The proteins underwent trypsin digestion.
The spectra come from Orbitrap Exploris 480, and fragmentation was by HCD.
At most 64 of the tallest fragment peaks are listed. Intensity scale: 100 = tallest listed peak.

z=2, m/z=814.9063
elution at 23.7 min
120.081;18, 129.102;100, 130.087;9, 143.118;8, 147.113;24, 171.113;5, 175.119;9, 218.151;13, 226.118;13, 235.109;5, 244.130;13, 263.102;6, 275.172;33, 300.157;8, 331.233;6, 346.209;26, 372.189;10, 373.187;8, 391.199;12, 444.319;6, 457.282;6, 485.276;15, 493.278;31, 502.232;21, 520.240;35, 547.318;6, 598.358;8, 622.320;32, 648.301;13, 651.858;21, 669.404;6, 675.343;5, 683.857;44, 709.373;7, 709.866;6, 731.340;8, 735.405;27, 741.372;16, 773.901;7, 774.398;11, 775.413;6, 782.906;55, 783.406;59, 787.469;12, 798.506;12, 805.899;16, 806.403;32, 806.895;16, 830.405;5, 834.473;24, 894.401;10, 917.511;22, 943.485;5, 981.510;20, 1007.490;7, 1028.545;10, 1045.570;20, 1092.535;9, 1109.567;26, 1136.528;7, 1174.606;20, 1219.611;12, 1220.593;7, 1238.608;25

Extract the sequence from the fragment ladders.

The precursor appears at m/z 814.9063 with charge 2+; its neutral mass is 1627.798 Da.

y ladder (C-terminus first), start = water + proton (19.018):
y1 147.113: +128.095 = K
y2 218.151: +71.038 = A
y3 275.172: +57.021 = G
y4 346.209: +71.037 = A
y5 493.278: +147.069 = F
y6 622.320: +129.042 = E
y7 735.405: +113.085 = L/I
y8 834.473: +99.068 = V
y9 981.510: +147.037 = M(+15.99)
y10 1109.567: +128.057 = Q
y11 1238.608: +129.041 = E
Mass difference, last y ion to MH+: 390.20 = an unresolved gap

b series, read from the N-terminus, starting from a proton (1.007):
b2 263.102: +262.095 = maybe D + F, or M + M; order not shown
b3 391.199: +128.097 = K
b4 520.240: +129.041 = E
b5 648.301: +128.061 = Q
b7 894.401: +246.100 = maybe M(+15.99) + V; order not shown
b8 1007.490: +113.089 = L/I
b9 1136.528: +129.038 = E

Putting the steps together: <gap 262.095>KEQM(+15.99)VLEFAGAK. This is not a full sequence. Any L could be I.

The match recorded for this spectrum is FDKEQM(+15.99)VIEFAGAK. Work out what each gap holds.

FD weighs 262.095, for the gap of 262.095.
Total: 1627.792 Da calculated, 1627.798 Da from the precursor.

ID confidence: 99%
Matched peaks:
- 147.113: y1+ +K
- 218.151: y2+ +A
- 275.172: y3+ +G
- 346.209: y4+ +A
- 493.278: y5+ +F
- 622.320: y6+ +E
- 735.405: y7+ +I
- 834.473: y8+ +V
- 981.510: y9+ +M(+15.99)
- 1109.567: y10+ +Q
- 1238.608: y11+ +E
- 683.857: y12++ +K
- 741.372: y13++ +D
- 263.102: b2+ +FD
- 391.199: b3+ +K
- 520.240: b4+ +E
- 648.301: b5+ +Q
- 894.401: b7+ +M(+15.99)V
- 1007.490: b8+ +I
- 1136.528: b9+ +E
- 129.102: y1-H2O+
- 130.087: y1-NH3+
- 917.511: y9-CH4SO+
- 1045.570: y10-CH4SO+
- 1092.535: y10-NH3+
- 1174.606: y11-CH4SO+
- 1220.593: y11-H2O+
- 651.858: y12-CH4SO++
- 675.343: y12-NH3++
- 709.373: y13-CH4SO++
- 373.187: b3-H2O+
- 502.232: b4-H2O+
- 731.340: b6-CH4SO+
- 830.405: b7-CH4SO+
- 943.485: b8-CH4SO+
- 235.109: a2+
- 782.906: precursor-CH4SO++
- 805.899: precursor-H2O++
- 244.130: int(DK)
- 120.081: Imm-F
- 783.406: precursor-CH4SO++ iso1